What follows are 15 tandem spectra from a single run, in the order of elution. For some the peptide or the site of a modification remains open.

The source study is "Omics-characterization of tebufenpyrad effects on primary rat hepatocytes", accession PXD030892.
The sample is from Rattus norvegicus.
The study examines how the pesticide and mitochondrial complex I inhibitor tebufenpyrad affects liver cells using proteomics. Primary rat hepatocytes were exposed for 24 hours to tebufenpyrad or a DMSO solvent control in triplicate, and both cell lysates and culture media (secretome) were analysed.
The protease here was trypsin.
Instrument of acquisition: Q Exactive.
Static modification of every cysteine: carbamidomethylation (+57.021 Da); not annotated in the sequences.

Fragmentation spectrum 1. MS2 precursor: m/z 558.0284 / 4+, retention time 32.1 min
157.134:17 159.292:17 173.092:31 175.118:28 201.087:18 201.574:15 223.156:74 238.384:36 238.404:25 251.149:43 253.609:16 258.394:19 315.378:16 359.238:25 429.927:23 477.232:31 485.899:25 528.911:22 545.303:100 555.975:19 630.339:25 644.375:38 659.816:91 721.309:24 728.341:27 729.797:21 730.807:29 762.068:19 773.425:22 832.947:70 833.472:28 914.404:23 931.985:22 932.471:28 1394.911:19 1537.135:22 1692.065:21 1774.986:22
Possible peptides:
1. HIDGAYVYRNEHEVGEAIR picked at isotope +1 (good)
Chemical formula: C97H146N30O31 | Backbone bonds with an ion: 7 of 18 | Protein match: Aldo-keto reductase family 1 member D1 (Akr1d1, P31210) | Stretches of unproven order: H1-I2, D3-E11, G15-E16, A17-I18
Annotation: 173.092 is internal EA-CO, 175.118 is y1, 201.087 is internal EA, 223.156 is a2, 251.149 is b2, 359.238 is y3, 485.899 is b12^3+, 528.911 is b13^3+, 545.303 is y5, 644.375 is y6, 659.816 is b11^2+, 728.341 is b12^2+, 773.425 is y7

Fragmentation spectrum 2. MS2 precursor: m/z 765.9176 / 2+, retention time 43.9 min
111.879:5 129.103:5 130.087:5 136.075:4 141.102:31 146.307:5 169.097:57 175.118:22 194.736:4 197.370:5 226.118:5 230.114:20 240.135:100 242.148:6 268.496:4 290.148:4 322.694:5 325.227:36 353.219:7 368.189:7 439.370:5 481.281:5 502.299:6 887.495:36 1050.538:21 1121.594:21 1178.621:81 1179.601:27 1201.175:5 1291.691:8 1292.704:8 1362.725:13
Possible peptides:
1. PAAIGAYSQAVLVDR (firm)
Chemical formula: C68H111N19O21 | Mass error: +0.3 ppm | Backbone bonds with an ion: 9 of 14 | Stretches of unproven order: P1-A2, S8-V11, L12-V13
Annotation: 136.075 is immonium Y, 141.102 is a2, 169.097 is b2, 175.118 is y1, 240.135 is b3, 242.148 is internal AIG, 290.148 is y2, 353.219 is b4, 481.281 is b6, 502.299 is y4, 887.495 is y8, 1050.538 is y9, 1121.594 is y10, 1178.621 is y11, 1291.691 is y12, 1292.704 is y12 iso1, 1362.725 is y13

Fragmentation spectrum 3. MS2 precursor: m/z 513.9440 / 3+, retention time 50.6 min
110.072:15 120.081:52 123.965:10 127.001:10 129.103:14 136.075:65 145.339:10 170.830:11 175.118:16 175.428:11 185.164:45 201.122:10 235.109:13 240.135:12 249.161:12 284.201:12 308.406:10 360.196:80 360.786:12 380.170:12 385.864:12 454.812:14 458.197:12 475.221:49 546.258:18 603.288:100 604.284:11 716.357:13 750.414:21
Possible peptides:
1. LVAYYTLIGAN(+0.98)GQR (firm)
Chemical formula: C70H110N18O21 | Mass error: +0.6 ppm | Backbone bonds with an ion: 7 of 13 | Protein match: Complement C3 (C3, P01026) | Stretches of unproven order: L1-A3, Y4-L7, G12-Q13
Annotation: 136.075 is immonium Y, 175.118 is y1, 185.164 is a2, 284.201 is b3, 360.196 is y3, 458.197 is y4-NH3, 475.221 is y4, 546.258 is y5, 603.288 is y6, 716.357 is y7

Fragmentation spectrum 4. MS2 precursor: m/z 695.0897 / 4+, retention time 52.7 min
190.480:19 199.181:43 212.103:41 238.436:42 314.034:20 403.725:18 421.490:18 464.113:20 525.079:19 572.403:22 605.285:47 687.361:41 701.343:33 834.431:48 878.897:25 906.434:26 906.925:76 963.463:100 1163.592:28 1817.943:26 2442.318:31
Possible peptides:
1. YVRPGGGFEPNFTLFEKCEVNGEK picked at isotope +3 (speculative)
2. YVRPGGGFEPNFTLFEKCEVN(+0.98)GEK picked at isotope +2 (speculative)
A deamidated peptide is hard to tell from a heavier isotope of the unmodified one.
Annotation, taking the likeliest candidate: 212.103 is internal PGG, 687.361 is b7, 834.431 is b8, 906.434 is b16^2+, 963.463 is b9

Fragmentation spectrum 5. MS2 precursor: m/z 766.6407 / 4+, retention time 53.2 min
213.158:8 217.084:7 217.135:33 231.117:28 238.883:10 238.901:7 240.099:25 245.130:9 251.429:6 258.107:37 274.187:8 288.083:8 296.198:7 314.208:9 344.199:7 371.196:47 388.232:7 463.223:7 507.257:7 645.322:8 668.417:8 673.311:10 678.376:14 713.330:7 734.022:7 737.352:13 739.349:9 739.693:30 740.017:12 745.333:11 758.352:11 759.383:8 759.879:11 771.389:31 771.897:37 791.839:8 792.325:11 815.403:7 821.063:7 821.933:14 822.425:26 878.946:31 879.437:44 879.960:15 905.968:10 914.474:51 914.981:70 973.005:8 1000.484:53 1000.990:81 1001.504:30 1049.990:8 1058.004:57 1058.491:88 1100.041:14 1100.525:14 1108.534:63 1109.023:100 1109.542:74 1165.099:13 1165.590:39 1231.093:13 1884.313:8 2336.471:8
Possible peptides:
1. STSILVMLTDGDANTGESRPEKIQENVR picked at isotope +3 (good)
Chemical formula: C126H214N38O48S | Backbone bonds with an ion: 10 of 27 | Protein match: Inter-alpha-trypsin inhibitor heavy chain H3 (Itih3, Q63416) | Stretches of unproven order: S1-L8, G11-D12, T15-E17, S18-I23, Q24-E25, V27-R28
Annotation: 258.107 is b3-H2O, 274.187 is y2, 288.083 is internal DGD, 296.198 is internal SIL-H2O, 314.208 is internal SIL, 344.199 is internal LVM, 371.196 is b4-H2O, 388.232 is y3, 645.322 is y5, 678.376 is y11^2+, 739.349 is y20^3+, 821.933 is y14^2+, 878.946 is y15^2+, 905.968 is y16-NH3^2+, 914.474 is y16^2+, 914.981 is y16^2+ iso1, 1000.484 is y18^2+, 1000.990 is y18^2+ iso1, 1058.004 is y19^2+, 1108.534 is y20^2+

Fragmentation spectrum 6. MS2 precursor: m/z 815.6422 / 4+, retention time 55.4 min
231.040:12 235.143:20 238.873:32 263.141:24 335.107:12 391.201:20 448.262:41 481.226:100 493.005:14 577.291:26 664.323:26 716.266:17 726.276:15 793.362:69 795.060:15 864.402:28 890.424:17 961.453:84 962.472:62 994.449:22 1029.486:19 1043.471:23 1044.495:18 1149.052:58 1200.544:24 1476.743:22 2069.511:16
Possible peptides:
1. VYQWEDPDSKLFDHPEVPIPAESESVSR picked at isotope +3 (good)
Chemical formula: C146H214N36O49 | Backbone bonds with an ion: 8 of 27 | Protein match: Fatty acid synthase (Fasn, P12785) | Stretches of unproven order: V1-Y2, W4-V17, P18-I19, E24-R28
Annotation: 235.143 is a2, 263.141 is b2, 391.201 is b3, 481.226 is y9^2+, 577.291 is y5, 664.323 is y6, 793.362 is y7, 864.402 is y8, 961.453 is y9, 1043.471 is b17^2+

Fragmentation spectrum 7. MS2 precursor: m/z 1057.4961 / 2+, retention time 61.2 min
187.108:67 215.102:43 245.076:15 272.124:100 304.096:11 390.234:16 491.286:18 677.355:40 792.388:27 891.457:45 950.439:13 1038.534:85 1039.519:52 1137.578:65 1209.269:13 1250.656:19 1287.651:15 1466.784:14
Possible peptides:
1. DVGMDESEIVFVDWTKDK picked at isotope +1 (firm)
Chemical formula: C93H141N21O33S | Backbone bonds with an ion: 10 of 17 | Protein match: Alpha-1-acid glycoprotein (Orm1, P02764) | Stretches of unproven order: D1-V2, M4-E8, K16-K18
Annotation: 187.108 is a2, 215.102 is b2, 245.076 is internal DE, 272.124 is b3, 304.096 is internal GMD, 390.234 is y3, 491.286 is y4, 677.355 is y5, 792.388 is y6, 891.457 is y7, 1038.534 is y8, 1137.578 is y9, 1250.656 is y10

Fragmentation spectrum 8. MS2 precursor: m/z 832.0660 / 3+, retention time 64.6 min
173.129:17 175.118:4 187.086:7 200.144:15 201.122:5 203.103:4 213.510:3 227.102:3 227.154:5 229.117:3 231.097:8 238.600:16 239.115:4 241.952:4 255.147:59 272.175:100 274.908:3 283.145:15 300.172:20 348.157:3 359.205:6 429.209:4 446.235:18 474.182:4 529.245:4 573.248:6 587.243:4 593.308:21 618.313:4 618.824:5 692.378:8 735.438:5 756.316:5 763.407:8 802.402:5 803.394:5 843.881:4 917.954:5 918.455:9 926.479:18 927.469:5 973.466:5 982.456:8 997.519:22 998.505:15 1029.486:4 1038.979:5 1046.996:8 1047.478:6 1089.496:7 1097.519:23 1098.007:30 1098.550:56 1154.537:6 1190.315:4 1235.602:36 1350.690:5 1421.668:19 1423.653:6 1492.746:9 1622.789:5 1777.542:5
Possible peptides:
1. WLTEENVEAWHTAYAVFSPSR picked at isotope +1 (firm)
Chemical formula: C115H161N29O34 | Backbone bonds with an ion: 15 of 20 | Stretches of unproven order: W1-L2, N6-E8, A9-W10, P19-S20
Annotation: 175.118 is y1, 203.103 is internal TE-CO, 229.117 is internal VE, 231.097 is internal TE, 239.115 is internal HT, 272.175 is a2, 300.172 is b2, 359.205 is y3, 429.209 is y4-NH3, 446.235 is y4, 474.182 is internal TEEN, 593.308 is y5, 618.313 is y11^2+, 692.378 is y6, 756.316 is b6-NH3, 763.407 is y7, 802.402 is y14-H2O^2+, 917.954 is y16^2+, 918.455 is y16^2+ iso1, 926.479 is y8, 973.466 is y17-H2O^2+, 982.456 is y17^2+, 997.519 is y9, 1046.996 is y18^2+, 1097.519 is y19^2+, 1098.550 is y10, 1235.602 is y11, 1492.746 is y13

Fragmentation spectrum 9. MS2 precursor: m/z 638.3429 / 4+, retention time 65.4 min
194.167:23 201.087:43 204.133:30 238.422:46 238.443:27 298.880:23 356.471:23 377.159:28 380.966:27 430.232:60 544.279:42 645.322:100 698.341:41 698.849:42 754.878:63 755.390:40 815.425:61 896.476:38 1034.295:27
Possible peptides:
1. LAKEEGWLAEHMLILGITNPEGK picked at isotope +1 (good)
Chemical formula: C115H185N29O34S | Backbone bonds with an ion: 8 of 22 | Protein match: Phosphoenolpyruvate carboxykinase, cytosolic [GTP] (Pck1, P07379) | Stretches of unproven order: L1-M12, P20-E21, G22-K23
Annotation: 201.087 is internal AE, 204.133 is y2, 430.232 is y4, 544.279 is y5, 645.322 is y6, 698.341 is b12^2+, 698.849 is b12^2+ iso1, 754.878 is b13^2+, 815.425 is y8, 896.476 is b16^2+

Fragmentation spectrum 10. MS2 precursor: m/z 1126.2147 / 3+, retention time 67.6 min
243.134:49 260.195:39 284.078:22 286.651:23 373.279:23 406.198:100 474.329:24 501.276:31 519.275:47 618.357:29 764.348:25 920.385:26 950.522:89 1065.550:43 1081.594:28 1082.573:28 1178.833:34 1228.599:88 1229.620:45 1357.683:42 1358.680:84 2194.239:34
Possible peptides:
1. ELYLVAYKTPEDGEYFVEYDGGNTFTILK picked at isotope +2 (good)
Chemical formula: C158H228N32O50 | Backbone bonds with an ion: 12 of 28 | Stretches of unproven order: E1-L2, A6-T9, P10-V17, G21-F25, L28-K29
Annotation: 243.134 is b2, 260.195 is y2, 373.279 is y3, 406.198 is b3, 474.329 is y4, 501.276 is b4-H2O, 519.275 is b4, 618.357 is b5, 950.522 is y9, 1065.550 is y10, 1081.594 is b9, 1228.599 is y11, 1357.683 is y12, 1358.680 is y12 iso1

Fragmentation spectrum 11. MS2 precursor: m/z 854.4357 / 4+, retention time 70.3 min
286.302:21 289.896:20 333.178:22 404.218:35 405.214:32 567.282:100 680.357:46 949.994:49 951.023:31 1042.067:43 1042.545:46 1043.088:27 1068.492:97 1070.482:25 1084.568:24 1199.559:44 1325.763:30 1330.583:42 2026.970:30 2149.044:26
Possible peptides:
1. IKKPVIAAVNGYALGGGCELAMMCDIIYAGEK picked at isotope +2 (good)
Chemical formula: C150H246N38O44S4 | Backbone bonds with an ion: 8 of 31 | Protein match: Enoyl-CoA hydratase, mitochondrial (Echs1, P14604) | Stretches of unproven order: I1-E19, L20-A21, C24-I26, G30-K32
Annotation: 333.178 is y3, 404.218 is y4, 405.214 is internal GYAL, 567.282 is y5, 680.357 is y6, 949.994 is b19^2+, 1042.067 is b21^2+, 1068.492 is y9, 1199.559 is y10, 1330.583 is y11

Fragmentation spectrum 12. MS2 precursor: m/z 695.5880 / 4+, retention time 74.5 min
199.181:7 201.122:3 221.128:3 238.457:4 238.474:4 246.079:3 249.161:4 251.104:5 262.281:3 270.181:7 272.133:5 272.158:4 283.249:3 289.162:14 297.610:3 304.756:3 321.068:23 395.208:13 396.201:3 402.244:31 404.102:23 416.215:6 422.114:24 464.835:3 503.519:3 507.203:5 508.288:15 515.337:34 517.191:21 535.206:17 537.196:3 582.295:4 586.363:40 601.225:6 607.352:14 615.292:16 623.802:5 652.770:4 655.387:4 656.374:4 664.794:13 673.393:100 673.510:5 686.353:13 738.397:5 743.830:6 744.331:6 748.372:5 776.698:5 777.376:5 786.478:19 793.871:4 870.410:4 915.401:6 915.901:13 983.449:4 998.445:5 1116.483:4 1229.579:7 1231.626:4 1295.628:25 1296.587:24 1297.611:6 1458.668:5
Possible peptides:
1. CCTLPEAQRLPCVEDYLSAILNR picked at isotope +1 (firm)
Chemical formula: C117H192N34O38S3 | Backbone bonds with an ion: 13 of 22 | Protein match: Albumin (Alb, P02770) | Stretches of unproven order: P5-R9, P11-C12, V13-D15, N22-R23
Annotation: 201.122 is internal LS, 272.133 is y2-NH3, 272.158 is internal LSA, 289.162 is y2, 321.068 is b2, 402.244 is y3, 404.102 is b3-H2O, 422.114 is b3, 507.203 is a4, 515.337 is y4, 517.191 is b4-H2O, 535.206 is b4, 582.295 is internal PEAQR, 586.363 is y5, 601.225 is internal PCVED, 615.292 is b10^2+, 655.387 is y6-H2O, 656.374 is y6-NH3, 673.393 is y6, 743.830 is b12^2+, 744.331 is b12^2+ iso1, 786.478 is y7, 915.401 is b15^2+, 915.901 is b15^2+ iso1, 1116.483 is b9, 1229.579 is b10

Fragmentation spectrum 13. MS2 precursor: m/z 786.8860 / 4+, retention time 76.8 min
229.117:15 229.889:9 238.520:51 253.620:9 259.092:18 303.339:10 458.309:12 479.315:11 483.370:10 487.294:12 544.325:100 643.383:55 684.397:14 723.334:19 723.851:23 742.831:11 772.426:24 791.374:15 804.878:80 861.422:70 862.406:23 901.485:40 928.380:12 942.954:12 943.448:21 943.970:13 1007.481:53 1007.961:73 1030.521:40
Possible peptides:
1. IAIDN(+0.98)GFRHFDSAYLYEVEEEVGQAIR picked at isotope +2 (good)
Chemical formula: C141H208N36O46 | Backbone bonds with an ion: 11 of 26 | Protein match: 3-alpha-hydroxysteroid dehydrogenase (Akr1c9, P23457) | Stretches of unproven order: I1-A13, Q24-R27
Annotation: 229.117 is internal ID, 259.092 is internal EE, 487.294 is y4, 544.325 is y5, 643.383 is y6, 723.334 is b13^2+, 772.426 is y7, 804.878 is b14^2+, 861.422 is b15^2+, 901.485 is y8, 942.954 is b16^2+, 943.448 is b16^2+ iso1, 1007.481 is b17^2+, 1030.521 is y9

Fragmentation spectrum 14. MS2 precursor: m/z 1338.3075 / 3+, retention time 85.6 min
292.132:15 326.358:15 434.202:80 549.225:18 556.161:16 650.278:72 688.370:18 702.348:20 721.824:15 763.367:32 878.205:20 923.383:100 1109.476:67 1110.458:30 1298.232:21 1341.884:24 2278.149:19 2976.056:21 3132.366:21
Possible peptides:
1. LALFDQPGSGAYTVILNQLTTQDSGFYWCLTDGDSR picked at isotope +3 (tentative)
Annotation: 292.132 is internal GAY, 434.202 is y4, 549.225 is y5, 650.278 is y6, 688.370 is b6, 763.367 is y7, 1109.476 is y9

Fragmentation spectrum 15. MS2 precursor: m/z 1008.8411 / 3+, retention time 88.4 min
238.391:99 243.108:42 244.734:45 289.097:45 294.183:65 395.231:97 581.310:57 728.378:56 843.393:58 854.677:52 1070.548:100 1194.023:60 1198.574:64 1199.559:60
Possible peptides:
1. NQDGLLVTELNLNLCQQINDFWTFK picked at isotope +1 (good)
Chemical formula: C135H207N35O42S | Backbone bonds with an ion: 8 of 24 | Protein match: Beta-ureidopropionase (Upb1, Q03248) | Stretches of unproven order: N1-Q2, D3-Q16, I18-N19, F24-K25
Annotation: 243.108 is b2, 289.097 is internal CQ, 294.183 is y2, 395.231 is y3, 581.310 is y4, 728.378 is y5, 843.393 is y6, 1070.548 is y8, 1198.574 is y9